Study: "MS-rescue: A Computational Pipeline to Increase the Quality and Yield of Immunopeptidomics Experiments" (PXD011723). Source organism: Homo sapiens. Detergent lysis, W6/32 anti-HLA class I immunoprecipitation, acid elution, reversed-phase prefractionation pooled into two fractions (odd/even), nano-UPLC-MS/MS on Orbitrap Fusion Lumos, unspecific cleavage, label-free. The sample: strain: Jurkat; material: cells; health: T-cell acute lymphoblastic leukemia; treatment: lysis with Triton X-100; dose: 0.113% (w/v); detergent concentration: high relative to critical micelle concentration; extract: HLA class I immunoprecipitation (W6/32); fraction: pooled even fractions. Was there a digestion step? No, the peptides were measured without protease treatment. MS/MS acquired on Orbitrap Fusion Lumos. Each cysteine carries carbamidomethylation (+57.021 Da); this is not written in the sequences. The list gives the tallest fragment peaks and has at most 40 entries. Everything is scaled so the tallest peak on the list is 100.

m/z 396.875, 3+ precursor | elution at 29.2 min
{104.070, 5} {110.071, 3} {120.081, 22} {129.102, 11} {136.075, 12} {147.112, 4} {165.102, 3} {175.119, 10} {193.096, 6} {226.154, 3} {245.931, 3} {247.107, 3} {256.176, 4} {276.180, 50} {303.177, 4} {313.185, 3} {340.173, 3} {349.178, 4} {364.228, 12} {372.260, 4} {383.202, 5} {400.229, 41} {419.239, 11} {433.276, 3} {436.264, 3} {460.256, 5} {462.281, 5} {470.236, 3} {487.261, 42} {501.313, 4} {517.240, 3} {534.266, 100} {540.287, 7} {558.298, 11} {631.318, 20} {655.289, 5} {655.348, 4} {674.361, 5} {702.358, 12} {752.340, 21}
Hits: {"RVYDPASPQR": "firm"}
Cleavages seen: 8 of 9
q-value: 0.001
Protein's organism: Homo sapiens
Observed mass: 1187.603 Da
Fragment assignments:
- b2-NH3++, 120.08
- imm Y, 136.08
- y1, 175.12
- b2, 256.18
- y2, 303.18
- y3-NH3, 383.20
- y3, 400.23
- b3, 419.24
- y4-NH3, 470.24
- y4, 487.26
- b4-NH3, 517.24
- b4, 534.27
- y5-H2O, 540.29
- y5, 558.30
- b5, 631.32
- y6, 655.35
- a6, 674.36
- b6, 702.36